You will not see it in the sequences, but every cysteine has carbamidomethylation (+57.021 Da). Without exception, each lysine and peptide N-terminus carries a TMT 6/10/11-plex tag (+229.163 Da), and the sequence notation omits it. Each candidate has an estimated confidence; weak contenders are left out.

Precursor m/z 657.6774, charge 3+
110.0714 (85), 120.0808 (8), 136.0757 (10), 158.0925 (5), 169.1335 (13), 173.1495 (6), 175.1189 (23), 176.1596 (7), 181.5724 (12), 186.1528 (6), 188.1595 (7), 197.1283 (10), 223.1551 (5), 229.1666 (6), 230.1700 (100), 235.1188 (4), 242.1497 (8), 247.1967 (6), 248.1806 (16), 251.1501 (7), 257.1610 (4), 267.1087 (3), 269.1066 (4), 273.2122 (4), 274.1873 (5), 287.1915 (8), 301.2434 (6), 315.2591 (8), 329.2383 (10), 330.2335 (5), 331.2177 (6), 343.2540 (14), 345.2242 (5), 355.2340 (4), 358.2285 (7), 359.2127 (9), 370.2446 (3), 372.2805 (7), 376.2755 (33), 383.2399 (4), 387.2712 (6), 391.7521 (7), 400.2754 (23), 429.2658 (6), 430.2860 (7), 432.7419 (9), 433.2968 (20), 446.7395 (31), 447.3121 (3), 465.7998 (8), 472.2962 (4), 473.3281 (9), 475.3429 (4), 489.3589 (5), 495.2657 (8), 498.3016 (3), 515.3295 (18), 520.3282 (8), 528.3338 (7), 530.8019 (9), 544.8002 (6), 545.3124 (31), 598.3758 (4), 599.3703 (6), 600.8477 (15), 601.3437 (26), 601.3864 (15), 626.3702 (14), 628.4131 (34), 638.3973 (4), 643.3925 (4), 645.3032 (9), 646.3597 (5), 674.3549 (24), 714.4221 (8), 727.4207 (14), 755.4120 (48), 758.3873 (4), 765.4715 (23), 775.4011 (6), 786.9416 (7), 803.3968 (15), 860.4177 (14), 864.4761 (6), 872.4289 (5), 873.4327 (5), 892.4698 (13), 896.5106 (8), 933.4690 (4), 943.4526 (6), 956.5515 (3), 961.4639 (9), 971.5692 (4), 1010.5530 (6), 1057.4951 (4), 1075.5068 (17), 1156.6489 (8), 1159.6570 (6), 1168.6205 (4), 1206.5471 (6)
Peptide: LSDEEGTNMHLQLVR
ID confidence: secure
Mods: only the fixed ones
Calculated monoisotopic mass: 1970.0094 Da
Precursor mass error: +0.5 ppm
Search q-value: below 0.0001
From protein: N-terminal EF-hand calcium-binding protein 2 (Necab2, Q91ZP9)
Species: Mus musculus
Matched peaks:
230.1700,tag ion
110.0714,immonium H
628.4131,y5
545.3124,b3
674.3549,b4
175.1189,y1
765.4715,y6
515.3295,y4
1075.5068,b8
803.3968,b5
860.4177,b6
343.2540,b1
961.4639,b7
896.5106,y7
315.2591,a1
430.2860,b2
387.2712,y3
1206.5471,b9
943.4526,b7-H2O
775.4011,a5
1010.5530,y8
646.3597,a4
274.1873,y2
158.0925,y1-NH3
933.4690,a7
383.2399,y6^2
1168.6205,y10
355.2340,int(LQL)
1057.4951,b8-H2O
257.1610,y2-NH3
498.3016,y4-NH3
370.2446,y3-NH3

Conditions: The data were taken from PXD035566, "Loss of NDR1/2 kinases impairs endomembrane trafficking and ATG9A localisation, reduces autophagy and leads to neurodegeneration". The sample under study is from Mus musculus. Conditions of this sample: strain: C57BL/6J background; material: hippocampus; time: postnatal day 20; extract: total proteome (phospho-enrichment flow-through), high-pH reversed-phase fraction; tmt mix: 5 control and 5 Ndr1/2 double knockout hippocampi; fraction: high-pH fraction 4. Digestion was done with trypsin. Setup: Orbitrap Eclipse, HCD.